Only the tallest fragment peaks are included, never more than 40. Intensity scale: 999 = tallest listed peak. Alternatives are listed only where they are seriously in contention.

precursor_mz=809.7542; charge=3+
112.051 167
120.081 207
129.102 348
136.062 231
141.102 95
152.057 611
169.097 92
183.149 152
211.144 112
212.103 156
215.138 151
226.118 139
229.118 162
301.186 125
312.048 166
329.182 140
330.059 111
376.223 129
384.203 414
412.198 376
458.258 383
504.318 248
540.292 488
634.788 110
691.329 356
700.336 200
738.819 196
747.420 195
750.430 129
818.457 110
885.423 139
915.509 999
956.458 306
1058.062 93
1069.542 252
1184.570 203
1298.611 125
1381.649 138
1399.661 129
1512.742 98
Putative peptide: ITAQNHGYALDNTLPAGWKPLF (99%)
Modifications: none
Formula: C113H167N29O31
Calculated mass: 2426.2383 Da
Precursor mass error: +1.0 ppm
Explained intensity: 68%
Backbone bonds with an ion: 12 of 21
From protein: Carbamoyl-phosphate synthase [ammonia], mitochondrial (CPS1, P31327)
Position in protein: 332-353
Organism: Homo sapiens
Measured neutral mass: 2426.241 Da
Peaks accounted for:
112.051 167 none
120.081 207 immonium F
129.102 348 none
136.062 231 none
141.102 95 internal PA-CO
152.057 611 none
169.097 92 internal PA
183.149 152 internal LP-CO
211.144 112 internal LP
212.103 156 none
215.138 151 b2+
226.118 139 internal PAG
229.118 162 internal LD
301.186 125 none
312.048 166 none
329.182 140 internal NTL
330.059 111 none
376.223 129 y3+
384.203 414 none
412.198 376 internal PAGW
458.258 383 y8++
504.318 248 y4+
540.292 488 internal PAGWK
634.788 110 none
691.329 356 b13-H2O++
700.336 200 b13++
738.819 196 none
747.420 195 y6+
750.430 129 none
818.457 110 y7+
885.423 139 b8+
915.509 999 y8+
956.458 306 b9+
1058.062 93 none
1069.542 252 b10+
1184.570 203 b11+
1298.611 125 b12+
1381.649 138 b13-H2O+
1399.661 129 b13+
1512.742 98 b14+

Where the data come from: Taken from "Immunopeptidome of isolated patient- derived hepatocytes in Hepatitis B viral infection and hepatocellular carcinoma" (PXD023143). The biological source of the sample is Homo sapiens. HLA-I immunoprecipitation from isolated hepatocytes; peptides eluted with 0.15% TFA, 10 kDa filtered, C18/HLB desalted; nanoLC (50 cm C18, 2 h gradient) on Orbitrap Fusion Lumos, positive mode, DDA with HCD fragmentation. Conditions of this sample: extract: HLA-I bound peptides (immunoprecipitation). There was no protease digestion in this experiment. Instrument = Orbitrap Fusion Lumos; fragmentation = HCD.